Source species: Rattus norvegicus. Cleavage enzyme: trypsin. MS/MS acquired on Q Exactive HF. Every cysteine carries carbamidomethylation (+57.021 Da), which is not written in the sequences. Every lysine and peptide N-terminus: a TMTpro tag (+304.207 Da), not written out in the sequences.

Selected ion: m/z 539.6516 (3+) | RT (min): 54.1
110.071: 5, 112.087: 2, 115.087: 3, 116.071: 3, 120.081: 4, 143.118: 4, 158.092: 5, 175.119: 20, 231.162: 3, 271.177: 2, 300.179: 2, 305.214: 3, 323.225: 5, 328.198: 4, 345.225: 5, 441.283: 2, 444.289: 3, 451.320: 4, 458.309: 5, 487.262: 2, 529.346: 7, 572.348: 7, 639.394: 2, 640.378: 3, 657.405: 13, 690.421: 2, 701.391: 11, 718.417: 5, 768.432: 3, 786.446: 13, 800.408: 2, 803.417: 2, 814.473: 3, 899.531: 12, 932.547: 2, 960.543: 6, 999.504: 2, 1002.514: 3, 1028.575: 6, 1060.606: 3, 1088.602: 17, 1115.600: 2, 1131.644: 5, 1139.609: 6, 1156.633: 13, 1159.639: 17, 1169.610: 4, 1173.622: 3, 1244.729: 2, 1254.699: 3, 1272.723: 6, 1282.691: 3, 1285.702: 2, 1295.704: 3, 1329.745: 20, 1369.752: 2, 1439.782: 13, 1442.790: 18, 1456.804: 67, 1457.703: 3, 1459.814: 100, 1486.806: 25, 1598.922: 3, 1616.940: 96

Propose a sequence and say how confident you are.
RQELEQALGIR, almost certain

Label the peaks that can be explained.
112.087 [imm(R-NH3)] | 158.092 [y1-NH3] | 175.119 [y1] | 231.162 [b1^2] | 271.177 [y2-NH3] | 305.214 [tag ion] | 328.198 [y3-NH3] | 345.225 [y3] | 441.283 [y4-NH3] | 458.309 [y4] | 529.346 [y5] | 572.348 [b2-NH3] | 640.378 [y6-NH3] | 657.405 [y6] | 690.421 [a3] | 701.391 [b3-NH3] | 718.417 [b3] | 768.432 [y7-H2O] | 786.446 [y7] | 814.473 [b4-NH3] | 899.531 [y8] | 932.547 [a5] | 960.543 [b5] | 1028.575 [y9] | 1060.606 [a6] | 1088.602 [b6] | 1131.644 [a7] | 1139.609 [y10-NH3] | 1156.633 [y10] | 1159.639 [b7] | 1244.729 [a8] | 1272.723 [b8] | 1329.745 [b9] | 1616.940 [p]

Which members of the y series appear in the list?
y1, y3, y4, y5, y6, y7, y8, y9 and y10.

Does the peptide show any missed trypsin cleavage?
The sequence shows 1: after R1.

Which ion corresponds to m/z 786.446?
It is y7 at m/z 786.446: the last 7 residues (EQALGIR), charge 1+.